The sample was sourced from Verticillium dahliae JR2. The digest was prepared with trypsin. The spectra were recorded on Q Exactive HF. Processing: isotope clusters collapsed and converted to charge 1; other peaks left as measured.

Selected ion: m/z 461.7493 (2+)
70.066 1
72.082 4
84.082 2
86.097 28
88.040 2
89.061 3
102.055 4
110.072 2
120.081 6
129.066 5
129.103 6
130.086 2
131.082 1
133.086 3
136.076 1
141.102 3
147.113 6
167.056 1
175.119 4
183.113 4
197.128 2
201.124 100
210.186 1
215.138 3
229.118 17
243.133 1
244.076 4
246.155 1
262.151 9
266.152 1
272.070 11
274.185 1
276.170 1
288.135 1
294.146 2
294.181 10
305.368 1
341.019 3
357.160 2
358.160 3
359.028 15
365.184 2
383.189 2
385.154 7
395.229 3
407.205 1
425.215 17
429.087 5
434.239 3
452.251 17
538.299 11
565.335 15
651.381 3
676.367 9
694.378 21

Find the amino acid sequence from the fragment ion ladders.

The 2+ precursor ion, m/z 461.7493, has neutral mass 921.484 Da.

For the y series, read from the C-terminus and start from water plus a proton (19.018):
y1 147.113: +128.095 = K
y2 294.181: +147.068 = F
y3 395.229: +101.048 = T
y4 452.251: +57.022 = G
y5 565.335: +113.084 = L/I
y6 694.378: +129.043 = E
MH+ - last y ion: 228.11 = a gap, perhaps D + L/I, or E + V

b ladder (N-terminus first), start = proton (1.007):
b2 229.118: +228.111 = a gap, perhaps D + L/I, or E + V, or M + P
b3 358.160: +129.042 = E

What the steps support is <228.111>ELGTFK; they leave the rest open. L = Leu or Ile.

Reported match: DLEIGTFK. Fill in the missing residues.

- DL: calculated 228.111, observed 228.111
Its calculated mass is 921.481 Da, and the precursor gives 921.484.

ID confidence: very high
What each peak is: 201.12 a2, 86.10 imm(L/I), 694.38 y6, 229.12 b2, 452.25 y4, 565.34 y5, 294.18 y2, 676.37 y6-18, 147.11 y1, 129.10 y1-18, 120.08 imm(F), 102.06 imm(E), 358.16 b3, 434.24 y4-18, 215.14 internal-LE-28, 395.23 y3, 130.09 y1-17, 88.04 a1, 84.08 imm(K-17), 243.13 internal-LE, 276.17 y2-18